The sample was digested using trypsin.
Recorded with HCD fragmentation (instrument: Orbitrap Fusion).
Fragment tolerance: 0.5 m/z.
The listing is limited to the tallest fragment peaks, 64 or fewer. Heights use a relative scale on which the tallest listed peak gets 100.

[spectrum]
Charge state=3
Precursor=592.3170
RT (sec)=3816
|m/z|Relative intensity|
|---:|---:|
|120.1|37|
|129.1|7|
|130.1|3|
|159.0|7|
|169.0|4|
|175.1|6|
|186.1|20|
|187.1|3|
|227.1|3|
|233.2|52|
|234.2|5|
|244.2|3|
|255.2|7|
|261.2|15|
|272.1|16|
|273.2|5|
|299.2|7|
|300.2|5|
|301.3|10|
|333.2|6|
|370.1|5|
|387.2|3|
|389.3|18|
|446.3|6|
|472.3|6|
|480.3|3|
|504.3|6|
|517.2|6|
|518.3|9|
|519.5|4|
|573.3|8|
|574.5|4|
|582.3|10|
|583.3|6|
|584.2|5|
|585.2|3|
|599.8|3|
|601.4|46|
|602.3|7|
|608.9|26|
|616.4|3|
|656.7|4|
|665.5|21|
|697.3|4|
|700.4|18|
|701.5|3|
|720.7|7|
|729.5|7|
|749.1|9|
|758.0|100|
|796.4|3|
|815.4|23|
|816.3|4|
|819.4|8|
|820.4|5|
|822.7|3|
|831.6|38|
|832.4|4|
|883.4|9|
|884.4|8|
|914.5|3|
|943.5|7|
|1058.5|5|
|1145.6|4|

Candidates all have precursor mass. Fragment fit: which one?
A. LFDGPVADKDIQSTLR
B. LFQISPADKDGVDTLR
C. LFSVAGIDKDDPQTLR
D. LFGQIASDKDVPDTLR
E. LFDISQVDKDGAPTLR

D
For the b and y ions, the match counts are 13 for A, 6 for B, 8 for C, 21 for D and 7 for E.

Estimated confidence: very strong
Marked peaks:
ion	m/z
y1	175.1
y3	389.3
y4	504.3
y5	601.4
y5++	301.3
y6	700.4
y7	815.4
y8	943.5
y10	1145.6
y10++	573.3
y11++	608.9
y12++	665.5
y13++	729.5
y14++	758.0
y15++	831.6
b2	261.2
b4	446.3
y14-H2O++	749.1
a2	233.2
imm. F	120.1
y5 isotope	602.3
y6 isotope	701.5
y7 isotope	816.3